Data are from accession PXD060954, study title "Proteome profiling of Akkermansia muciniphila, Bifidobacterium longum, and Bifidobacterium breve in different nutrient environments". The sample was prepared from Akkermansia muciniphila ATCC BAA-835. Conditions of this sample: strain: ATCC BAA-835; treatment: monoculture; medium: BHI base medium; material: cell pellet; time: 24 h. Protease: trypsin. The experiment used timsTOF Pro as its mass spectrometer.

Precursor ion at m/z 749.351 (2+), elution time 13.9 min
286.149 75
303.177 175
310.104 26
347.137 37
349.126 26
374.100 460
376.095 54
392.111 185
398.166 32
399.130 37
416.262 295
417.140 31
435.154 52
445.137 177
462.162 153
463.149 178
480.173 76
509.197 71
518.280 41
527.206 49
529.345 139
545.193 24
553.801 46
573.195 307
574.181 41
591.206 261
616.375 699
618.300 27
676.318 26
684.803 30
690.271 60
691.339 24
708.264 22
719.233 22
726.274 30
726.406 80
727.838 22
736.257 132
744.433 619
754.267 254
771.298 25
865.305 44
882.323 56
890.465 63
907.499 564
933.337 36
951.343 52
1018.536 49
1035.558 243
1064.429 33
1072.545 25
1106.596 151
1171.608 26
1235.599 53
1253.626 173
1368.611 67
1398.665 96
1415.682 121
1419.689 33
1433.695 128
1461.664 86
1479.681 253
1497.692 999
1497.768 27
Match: EDM[Oxidation]AQYQSLIQR [confident, 99%]
Modified residues: oxidation on M3
Formula: C62H100N18O23S
Matched intensity: 81%
Cleavages seen: 9 of 11
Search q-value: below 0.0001
Protein: Small ribosomal subunit protein uS15 (rpsO, B2UNB0)
Protein's organism: Akkermansia muciniphila
Precursor neutral mass: 1496.687 Da
Peak assignments: y2-NH3 286.15; y2 303.18; internal M[Oxidation]AQ 347.14; b3-H2O 374.10; b3 392.11; y3 416.26; a4 435.15; b4-H2O 445.14; internal DM[Oxidation]AQ 462.16; b4 463.15; y8^2 518.28; b5-CH4SO 527.21; y4 529.35; y9^2 553.80; b5-H2O 573.20; b5-NH3 574.18; b5 591.21; y5 616.38; y11-NH3^2 676.32; b6-CH4SO 690.27; a6 726.27; b6-H2O 736.26; y6 744.43; b6 754.27; b7-NH3 865.31; b7 882.32; y7-NH3 890.47; y7 907.50; b8-H2O 951.34; y8-NH3 1018.54; y8 1035.56; b9-H2O 1064.43; y9 1106.60; y10 1253.63; p 1497.69